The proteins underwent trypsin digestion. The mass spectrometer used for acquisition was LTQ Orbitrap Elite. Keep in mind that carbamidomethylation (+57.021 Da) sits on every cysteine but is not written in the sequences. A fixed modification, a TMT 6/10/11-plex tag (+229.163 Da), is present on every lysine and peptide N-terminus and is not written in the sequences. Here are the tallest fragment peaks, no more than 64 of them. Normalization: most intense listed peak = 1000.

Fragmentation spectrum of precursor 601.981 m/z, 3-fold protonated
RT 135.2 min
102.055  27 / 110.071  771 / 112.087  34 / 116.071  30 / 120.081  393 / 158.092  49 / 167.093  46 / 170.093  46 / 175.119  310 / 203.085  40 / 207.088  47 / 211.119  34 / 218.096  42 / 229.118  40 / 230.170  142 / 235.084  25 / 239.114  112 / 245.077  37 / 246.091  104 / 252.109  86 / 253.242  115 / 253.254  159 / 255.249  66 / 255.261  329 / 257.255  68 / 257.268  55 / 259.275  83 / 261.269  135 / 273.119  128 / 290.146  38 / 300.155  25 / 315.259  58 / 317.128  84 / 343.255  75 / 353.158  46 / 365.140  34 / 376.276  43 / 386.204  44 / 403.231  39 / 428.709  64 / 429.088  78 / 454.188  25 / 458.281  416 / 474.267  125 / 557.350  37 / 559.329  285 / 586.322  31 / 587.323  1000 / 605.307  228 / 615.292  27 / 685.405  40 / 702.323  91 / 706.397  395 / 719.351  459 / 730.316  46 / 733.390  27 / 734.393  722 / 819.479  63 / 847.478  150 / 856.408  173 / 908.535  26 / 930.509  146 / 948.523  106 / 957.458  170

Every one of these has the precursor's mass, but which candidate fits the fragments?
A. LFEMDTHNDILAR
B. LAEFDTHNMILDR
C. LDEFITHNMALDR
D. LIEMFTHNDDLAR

Choice C, LDEFITHNMALDR. Matched b and y ion counts: 2 for A, 4 for B, 15 for C and 3 for D.

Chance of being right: 99%
Fragment annotation: 175.119 -> y1, 290.146 -> y2, 403.231 -> y3, 474.267 -> y4, 605.307 -> y5, 719.351 -> y6, 856.408 -> y7, 428.709 -> y7^2+, 957.458 -> y8, 343.255 -> b1, 458.281 -> b2, 587.323 -> b3, 734.393 -> b4, 847.478 -> b5, 948.523 -> b6, 158.092 -> y1-NH3, 273.119 -> y2-NH3, 386.204 -> y3-NH3, 702.323 -> y6-NH3, 930.509 -> b6-H2O, 315.259 -> a1, 559.329 -> a3, 706.397 -> a4, 819.479 -> a5, 203.085 -> internal-MA, 211.119 -> internal-TH-CO, 218.096 -> internal-NM-CO, 229.118 -> internal-LD, 239.114 -> internal-TH, 245.077 -> internal-DE, 246.091 -> internal-NM, 252.109 -> internal-HN, 300.155 -> internal-ALD, 317.128 -> internal-NMA, 353.158 -> internal-THN, 454.188 -> internal-HNMA, 102.055 -> E immonium, 110.071 -> H immonium, 112.087 -> R-NH3 immonium, 120.081 -> F immonium, 230.170 -> intact tag